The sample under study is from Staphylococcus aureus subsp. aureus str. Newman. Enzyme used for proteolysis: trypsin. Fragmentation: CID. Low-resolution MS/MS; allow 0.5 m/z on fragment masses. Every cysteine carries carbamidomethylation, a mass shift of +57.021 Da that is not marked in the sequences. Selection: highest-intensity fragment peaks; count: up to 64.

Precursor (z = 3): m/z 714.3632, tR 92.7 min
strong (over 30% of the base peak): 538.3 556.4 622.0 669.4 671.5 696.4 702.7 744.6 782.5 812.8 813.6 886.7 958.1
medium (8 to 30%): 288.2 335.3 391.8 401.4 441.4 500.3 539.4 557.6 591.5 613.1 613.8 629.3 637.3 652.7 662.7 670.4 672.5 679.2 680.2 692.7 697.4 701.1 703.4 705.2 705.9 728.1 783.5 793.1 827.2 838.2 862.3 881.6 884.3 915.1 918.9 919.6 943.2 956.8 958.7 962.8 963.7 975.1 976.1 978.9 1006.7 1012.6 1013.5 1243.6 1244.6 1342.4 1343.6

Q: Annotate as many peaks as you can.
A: 288.2: y2 +IR | 401.4: y3 +L | 538.3: y4 +H | 669.4: y5 +M | 335.3: y5^2+ | 782.5: y6 +I | 391.8: y6^2+ | 881.6: y7 +V | 441.4: y7^2+ | 556.4: y9^2+ +TE | 613.8: y10^2+ +D | 701.1: y12^2+ +SS | 744.6: y13^2+ +S | 812.8: y14^2+ +H | 886.7: y15^2+ +F | 591.5: y15^3+ | 943.2: y16^2+ +I | 629.3: y16^3+ | 978.9: y17^2+ +A | 500.3: b5-17 | 637.3: b6-17 | 622.0: b12-18^2+ | 671.5: b13-18^2+ | 728.1: b14-18^2+ | 975.1: b18-18^2+ | 539.4: y4 isotope | 670.4: y5 isotope | 783.5: y6 isotope

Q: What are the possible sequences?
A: QGAIFHSSSDTEVIMHLIR, very strong

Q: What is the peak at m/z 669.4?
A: m/z 669.4 is assigned as y5, that is, the last 5 residues (MHLIR), charge 1+.

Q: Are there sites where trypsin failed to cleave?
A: No, none.